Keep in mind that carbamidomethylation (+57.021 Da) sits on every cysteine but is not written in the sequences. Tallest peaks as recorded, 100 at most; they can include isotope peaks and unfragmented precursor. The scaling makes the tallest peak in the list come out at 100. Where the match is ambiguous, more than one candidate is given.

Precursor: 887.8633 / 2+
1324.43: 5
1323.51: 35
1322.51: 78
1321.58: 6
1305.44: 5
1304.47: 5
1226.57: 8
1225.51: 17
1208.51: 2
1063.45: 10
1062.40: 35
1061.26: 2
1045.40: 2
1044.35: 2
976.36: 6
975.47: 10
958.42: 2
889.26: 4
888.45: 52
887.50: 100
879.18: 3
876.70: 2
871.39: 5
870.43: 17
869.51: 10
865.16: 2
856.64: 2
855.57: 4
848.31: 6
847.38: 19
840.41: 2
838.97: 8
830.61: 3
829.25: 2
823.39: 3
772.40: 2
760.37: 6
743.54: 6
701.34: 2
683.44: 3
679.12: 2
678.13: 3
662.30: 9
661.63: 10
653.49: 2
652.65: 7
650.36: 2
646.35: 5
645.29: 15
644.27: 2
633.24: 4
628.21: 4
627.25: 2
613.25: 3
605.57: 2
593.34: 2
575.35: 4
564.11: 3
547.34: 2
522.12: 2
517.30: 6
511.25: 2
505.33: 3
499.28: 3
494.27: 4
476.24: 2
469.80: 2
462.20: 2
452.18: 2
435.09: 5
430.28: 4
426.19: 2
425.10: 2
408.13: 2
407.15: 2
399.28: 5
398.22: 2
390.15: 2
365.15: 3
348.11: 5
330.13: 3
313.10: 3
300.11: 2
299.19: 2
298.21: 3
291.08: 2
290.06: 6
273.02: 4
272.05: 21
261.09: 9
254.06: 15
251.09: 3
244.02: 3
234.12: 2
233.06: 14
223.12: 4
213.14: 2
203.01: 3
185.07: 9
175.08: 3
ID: DSSYPYSQSDQSMNR(+10.01) 0.99
Precursor mass error: -1.1 ppm
Intensity explained: 46%
Cleavages seen: 12 of 14
Source protein: BAG family molecular chaperone regulator 4 (BAG4, O95429)
Residues: 297-311
Order not shown by the fragments: D1-S2, N14-R15
Interpreted peaks: 175.08 (a(2)); 185.07 (b(2)-H2O or y(1)); 203.01 (b(2)); 272.05 (b(3)-H2O); 290.06 (b(3)); 299.19 (y(2)); 425.10 (a(4)); 430.28 (y(3)); 435.09 (b(4)-H2O); 499.28 (y(4)-H2O); 517.30 (y(4)); 522.12 (a(5)); 627.25 (y(5)-H2O); 645.29 (y(5)); 646.35 (y(5) isotope); 661.63 (y(11)++); 760.37 (y(6)); 829.25 (y(7)-H2O); 847.38 (y(7)); 848.31 (y(7) isotope); 958.42 (y(8)-NH3); 975.47 (y(8)); 976.36 (y(8) isotope); 1044.35 (y(9)-H2O); 1045.40 (y(9)-NH3); 1062.40 (y(9)); 1063.45 (y(9) isotope); 1208.51 (y(10)-NH3); 1225.51 (y(10)); 1226.57 (y(10) isotope); 1304.47 (y(11)-H2O); 1322.51 (y(11)); 1323.51 (y(11) isotope)

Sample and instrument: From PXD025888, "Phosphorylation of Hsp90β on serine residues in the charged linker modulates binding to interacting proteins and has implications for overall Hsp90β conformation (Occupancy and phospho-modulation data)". organism=Homo sapiens. Analysis was carried out on Orbitrap Fusion. The fragment scans are low resolution (about ±0.5 m/z).